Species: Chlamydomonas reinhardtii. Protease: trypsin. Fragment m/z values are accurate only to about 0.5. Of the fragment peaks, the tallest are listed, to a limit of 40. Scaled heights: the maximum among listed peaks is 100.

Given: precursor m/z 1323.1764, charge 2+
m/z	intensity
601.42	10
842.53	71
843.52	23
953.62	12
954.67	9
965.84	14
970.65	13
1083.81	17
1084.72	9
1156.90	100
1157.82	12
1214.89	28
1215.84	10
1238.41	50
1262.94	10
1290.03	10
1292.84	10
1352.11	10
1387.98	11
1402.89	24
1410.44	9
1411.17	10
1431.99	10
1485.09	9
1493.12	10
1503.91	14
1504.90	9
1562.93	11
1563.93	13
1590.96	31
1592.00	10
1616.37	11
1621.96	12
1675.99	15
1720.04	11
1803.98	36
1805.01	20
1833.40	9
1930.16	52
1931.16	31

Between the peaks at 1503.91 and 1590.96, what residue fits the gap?
They sit 87.05 apart, and that matches serine (S) (residue mass 87.03).

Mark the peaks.
mz,ion
842.53,y7
970.65,y8 +Q
1083.81,y9 +L
1214.89,y10 +M
1402.89,y12 +ST
1503.91,y13 +T
1590.96,y14 +S
1720.04,y15 +E
1930.16,y17 +PL
965.84,y17++
1156.90,y21++
1238.41,y22++ +Y
601.42,b6
1562.93,b15
1675.99,b16 +L
1803.98,b17 +Q
953.62,y8-NH3
843.52,y7 iso1
1084.72,y9 iso1
1215.84,y10 iso1
1504.90,y13 iso1
1592.00,y14 iso1
1805.01,b17 iso1
1931.16,y17 iso1

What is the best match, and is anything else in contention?
GIYPAVDPLESTSTMLQPWILGEK - 0.99